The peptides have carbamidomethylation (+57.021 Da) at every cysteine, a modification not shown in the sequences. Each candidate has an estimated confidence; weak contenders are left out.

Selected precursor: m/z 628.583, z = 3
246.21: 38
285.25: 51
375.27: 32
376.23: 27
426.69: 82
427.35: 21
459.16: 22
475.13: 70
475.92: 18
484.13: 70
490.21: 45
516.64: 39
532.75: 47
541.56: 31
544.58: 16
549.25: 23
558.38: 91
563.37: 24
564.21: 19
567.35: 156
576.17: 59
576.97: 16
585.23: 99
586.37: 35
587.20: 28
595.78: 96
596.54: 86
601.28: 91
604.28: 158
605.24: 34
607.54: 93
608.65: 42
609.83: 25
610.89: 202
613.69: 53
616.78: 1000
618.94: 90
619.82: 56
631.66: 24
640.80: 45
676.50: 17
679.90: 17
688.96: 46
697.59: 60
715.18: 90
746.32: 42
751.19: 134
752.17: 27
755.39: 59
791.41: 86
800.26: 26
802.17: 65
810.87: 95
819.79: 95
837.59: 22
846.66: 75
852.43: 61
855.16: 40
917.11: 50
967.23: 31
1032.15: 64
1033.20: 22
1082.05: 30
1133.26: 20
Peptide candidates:
1. FHTEAESDDTM[Oxidation]NDEAR (secure)
Modified residues: oxidation on M11 | Formula: C74H110N22O34S | Share of listed intensity explained: 38% | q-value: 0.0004 | Protein's organism: Trichococcus patagoniensis | Order not fixed by the main ion series: F1-H2, T3-E6, A15-R16
Fragment annotation:
246.21: 38 [?]
285.25: 51 [?]
375.27: 32 [y3]
376.23: 27 [?]
426.69: 82 [y7 2+]
427.35: 21 [?]
459.16: 22 [b8 2+]
475.13: 70 [?]
475.92: 18 [?]
484.13: 70 [y8 2+]
490.21: 45 [y4]
516.64: 39 [b9 2+]
532.75: 47 [?]
541.56: 31 [y9 2+]
544.58: 16 [?]
549.25: 23 [?]
558.38: 91 [b10-H2O 2+]
563.37: 24 [?]
564.21: 19 [?]
567.35: 156 [b10 2+]
576.17: 59 [?]
576.97: 16 [?]
585.23: 99 [y10 2+]
586.37: 35 [?]
587.20: 28 [?]
595.78: 96 [?]
596.54: 86 [?]
601.28: 91 [?]
604.28: 158 [y5]
605.24: 34 [y5 isotope]
607.54: 93 [?]
608.65: 42 [?]
609.83: 25 [?]
610.89: 202 [?]
613.69: 53 [?]
616.78: 1000 [?]
618.94: 90 [?]
619.82: 56 [?]
631.66: 24 [?]
640.80: 45 [?]
676.50: 17 [?]
679.90: 17 [?]
688.96: 46 [?]
697.59: 60 [?]
715.18: 90 [b6]
746.32: 42 [?]
751.19: 134 [y6]
752.17: 27 [y6 isotope]
755.39: 59 [b13 2+]
791.41: 86 [y14-H2O 2+]
800.26: 26 [y14 2+]
802.17: 65 [b7]
810.87: 95 [b14-H2O 2+]
819.79: 95 [b14 2+]
837.59: 22 [?]
846.66: 75 [?]
852.43: 61 [y7]
855.16: 40 [?]
917.11: 50 [?]
967.23: 31 [y8]
1032.15: 64 [b9]
1033.20: 22 [b9 isotope]
1082.05: 30 [?]
1133.26: 20 [b10]

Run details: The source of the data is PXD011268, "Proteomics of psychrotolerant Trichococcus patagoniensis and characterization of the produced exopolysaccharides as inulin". The sample comes from Trichococcus patagoniensis. Sample conditions: strain: DSM 18806T; material: cells; treatment: growth at 30 °C; extract: French press lysate, in-gel tryptic digest; fraction: gel slice b. The peptides come from proteins digested with trypsin. Mass spectrometer LTQ Orbitrap, fragmentation CID. The fragment scans are low resolution (about ±0.5 m/z).